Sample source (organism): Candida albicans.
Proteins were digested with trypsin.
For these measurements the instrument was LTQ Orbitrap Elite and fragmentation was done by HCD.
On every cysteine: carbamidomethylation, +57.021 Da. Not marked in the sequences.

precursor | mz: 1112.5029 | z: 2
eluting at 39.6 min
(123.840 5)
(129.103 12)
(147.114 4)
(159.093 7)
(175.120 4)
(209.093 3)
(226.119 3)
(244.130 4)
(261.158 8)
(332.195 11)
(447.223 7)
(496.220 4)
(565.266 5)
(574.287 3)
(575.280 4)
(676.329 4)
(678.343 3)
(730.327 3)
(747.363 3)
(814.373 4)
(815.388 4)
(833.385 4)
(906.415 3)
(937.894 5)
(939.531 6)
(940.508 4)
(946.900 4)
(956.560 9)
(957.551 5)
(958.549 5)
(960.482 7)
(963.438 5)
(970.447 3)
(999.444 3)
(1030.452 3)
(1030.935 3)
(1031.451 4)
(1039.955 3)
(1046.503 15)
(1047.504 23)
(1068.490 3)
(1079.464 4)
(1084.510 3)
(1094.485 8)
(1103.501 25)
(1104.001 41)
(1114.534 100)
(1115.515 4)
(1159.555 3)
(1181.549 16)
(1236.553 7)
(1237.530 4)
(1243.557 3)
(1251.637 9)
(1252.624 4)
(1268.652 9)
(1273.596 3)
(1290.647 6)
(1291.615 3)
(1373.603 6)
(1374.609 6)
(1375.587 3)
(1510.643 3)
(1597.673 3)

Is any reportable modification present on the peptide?
Negative.

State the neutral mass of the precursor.
Take the m/z, subtract 1.00728, multiply what remains by 2, and you get 2222.991 Da.

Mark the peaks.
1104.001 -> p-NH3^2+; 1103.501 -> p-H2O^2+; 129.103 -> y(1)-H2O; 332.195 -> y(3); 261.158 -> y(2); 1236.553 -> y(12); 447.223 -> y(4); 159.093 -> imm W; 1374.609 -> y(13) M+1; 1373.603 -> y(13); 963.438 -> y(9); 937.894 -> b(17)-H2O^2+; 575.280 -> y(5); 147.114 -> y(1); 676.329 -> y(6); 946.900 -> b(17)^2+; 496.220 -> b(4)-H2O; 833.385 -> b(7)-H2O; 244.130 -> y(2)-NH3; 970.447 -> b(8)-H2O; 1510.643 -> y(14); 999.444 -> y(18)^2+; 1030.452 -> b(19)-H2O^2+; 747.363 -> y(7); 1597.673 -> y(15); 1243.557 -> b(11)-H2O; 1030.935 -> b(19)-NH3^2+; 730.327 -> y(7)-NH3; 209.093 -> b(2)-H2O; 906.415 -> y(17)^2+

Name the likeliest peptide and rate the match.
EPWTLSHHGTDSEATQDANK
ID confidence: secure, 99%

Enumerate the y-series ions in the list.
y1, y2, y3, y4, y5, y6, y7, y9, y12, y13, y14, y15, y17 and y18.

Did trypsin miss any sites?
It has none.